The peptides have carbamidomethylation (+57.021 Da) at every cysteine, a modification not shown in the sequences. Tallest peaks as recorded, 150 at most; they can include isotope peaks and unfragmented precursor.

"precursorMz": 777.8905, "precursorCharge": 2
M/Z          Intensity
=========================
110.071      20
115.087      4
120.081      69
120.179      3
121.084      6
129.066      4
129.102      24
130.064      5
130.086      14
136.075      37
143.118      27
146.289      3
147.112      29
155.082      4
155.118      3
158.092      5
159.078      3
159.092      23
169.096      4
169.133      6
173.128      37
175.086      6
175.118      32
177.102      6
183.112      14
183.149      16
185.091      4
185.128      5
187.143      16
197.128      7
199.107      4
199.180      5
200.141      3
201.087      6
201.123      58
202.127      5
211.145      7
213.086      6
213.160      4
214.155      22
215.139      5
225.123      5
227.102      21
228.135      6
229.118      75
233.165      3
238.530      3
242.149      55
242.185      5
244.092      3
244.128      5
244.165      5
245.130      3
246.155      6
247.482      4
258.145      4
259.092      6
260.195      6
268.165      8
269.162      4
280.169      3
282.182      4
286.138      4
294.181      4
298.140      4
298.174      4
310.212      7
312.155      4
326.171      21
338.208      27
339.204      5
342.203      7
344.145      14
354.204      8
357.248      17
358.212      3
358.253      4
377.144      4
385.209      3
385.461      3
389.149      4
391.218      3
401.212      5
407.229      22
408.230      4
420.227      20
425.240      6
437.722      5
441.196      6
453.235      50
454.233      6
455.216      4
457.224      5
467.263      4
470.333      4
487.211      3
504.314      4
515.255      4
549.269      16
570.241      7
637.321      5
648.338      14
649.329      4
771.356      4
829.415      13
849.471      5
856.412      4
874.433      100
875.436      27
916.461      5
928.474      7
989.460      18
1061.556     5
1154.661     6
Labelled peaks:
mz,ion
147.112,y1
260.195,y2
420.227,y3
549.269,y4
648.338,y5
874.433,y7
437.722,y7^2+
989.460,y8
225.123,b2
338.208,b3
453.235,b4
129.102,y1-18
130.086,y1-17
242.185,y2-18
197.128,a2
310.212,a3
425.240,a4
326.171,int LDP
342.203,int LLD
344.145,int DLD
389.149,int VEC
441.196,int DLDP
455.216,int LDPE
875.436,y7 iso1
Proposed peptides:
#1 (-17.03)-QLLDLDPEVECLK (firm)
Mods: cyclisation to pyroglutamate on the N-terminus
Formula: C68H111N15O24S
Calculated monoisotopic mass: 1553.7647 Da
Explained intensity: 33%
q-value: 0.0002
Protein: Golgi phosphoprotein 3 (GOLPH3, Q9H4A6)
Location: 270-282
Species: Homo sapiens
Residues whose order the peaks leave open: Q1-L2, P7-E8

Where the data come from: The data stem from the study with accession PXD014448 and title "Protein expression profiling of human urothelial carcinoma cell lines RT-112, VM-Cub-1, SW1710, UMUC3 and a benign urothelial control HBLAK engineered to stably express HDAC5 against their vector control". Source species: Homo sapiens. Experimental condition: strain: UM-UC-3; material: cultured cells; genotype: empty vector control; health: urothelial carcinoma; medium: DMEM GlutaMAX with 10% fetal calf serum. Proteins were cut into peptides with trypsin. Mass spectrometer Q Exactive, fragmentation HCD.